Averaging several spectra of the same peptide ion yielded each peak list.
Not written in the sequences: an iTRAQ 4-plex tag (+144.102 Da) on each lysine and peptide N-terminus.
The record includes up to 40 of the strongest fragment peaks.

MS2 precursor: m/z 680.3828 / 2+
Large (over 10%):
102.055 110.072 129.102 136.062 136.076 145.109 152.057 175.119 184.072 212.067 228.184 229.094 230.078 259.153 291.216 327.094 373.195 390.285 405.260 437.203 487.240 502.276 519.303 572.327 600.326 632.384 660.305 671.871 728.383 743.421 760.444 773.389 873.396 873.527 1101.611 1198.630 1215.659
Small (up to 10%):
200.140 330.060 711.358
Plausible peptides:
1. NNNIQINNK 99%
Mods: only the fixed ones
Theoretical neutral mass: 1358.7510 Da
Intensity explained: 61%
Residues whose order the peaks leave open: none
What each peak is: 145.109: whole tag, 229.094: internal NN, 259.153: b1, 291.216: y1, 373.195: b2, 405.260: y2, 487.240: b3, 502.276: y3-17, 519.303: y3, 572.327: a4, 600.326: b4, 632.384: y4, 671.871: p-17^2+, 711.358: b5-17, 728.383: b5, 743.421: y5-17, 760.444: y5, 873.527: y6, 1101.611: y8

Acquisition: The origin of the sample is Plasmodium falciparum. Note that fragmentation was by HCD.